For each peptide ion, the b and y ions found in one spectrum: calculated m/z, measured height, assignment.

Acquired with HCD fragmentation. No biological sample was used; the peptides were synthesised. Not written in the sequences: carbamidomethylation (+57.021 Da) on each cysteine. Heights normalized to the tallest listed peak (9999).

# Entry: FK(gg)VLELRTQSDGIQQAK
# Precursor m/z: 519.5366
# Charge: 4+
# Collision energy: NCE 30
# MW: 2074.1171
> 474.267 9999 <y4>
> 744.894 7499 <b12++>
> 644.373 3601 <y6>
> 147.113 2900 <y1>
> 390.214 2600 <b2>
> 489.282 2600 <b3>
> 615.354 2500 <b9++>
> 731.409 1999 <b5>
> 346.208 1899 <y3>
> 602.366 1800 <b4>
> 658.870 1700 <b10++>
> 218.150 1600 <y2>
> 672.865 1600 <y12++>
> 587.351 1500 <y5>
> 737.386 1500 <y13++>
> 716.383 1300 <b11++>
> 759.400 1200 <y7>
> 793.928 800 <y14++>
> 237.637 600 <y4++>
> 500.801 600 <b7++>
> 294.179 500 <y5++>
> 366.208 500 <b5++>
> 801.436 500 <b13++>
> 551.324 400 <b8++>

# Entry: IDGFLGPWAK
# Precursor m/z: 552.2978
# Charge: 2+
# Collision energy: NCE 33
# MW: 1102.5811
> 990.504 9999 <y9>
> 558.303 9301 <y5>
> 875.477 7900 <y8>
> 671.388 7001 <y6>
> 229.118 3798 <b2>
> 501.282 3601 <y4>
> 286.140 2600 <b3>
> 818.456 1300 <y7>
> 218.150 1100 <y2>
> 433.208 700 <b4>
> 147.113 600 <y1>
> 404.229 500 <y3>

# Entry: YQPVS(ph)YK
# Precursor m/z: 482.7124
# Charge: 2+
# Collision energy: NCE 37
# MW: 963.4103
> 292.129 9999 <b2>
> 147.113 8798 <y1>
> 310.176 4399 <y2>
> 673.296 3899 <y5>
> 477.174 1999 <y3>
> 389.182 1899 <b3>
> 488.250 1899 <b4>
> 337.151 1600 <y5++>

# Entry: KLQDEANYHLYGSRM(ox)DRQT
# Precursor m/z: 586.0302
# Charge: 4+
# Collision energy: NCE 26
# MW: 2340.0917
> 621.798 9999 <y10++>
> 550.262 5000 <b9++>
> 565.256 5000 <y9++>
> 690.328 5000 <y11++>
> 700.645 5000 <y17+++>
> 738.340 5000 <y18+++>
> 460.554 2500 <y11+++>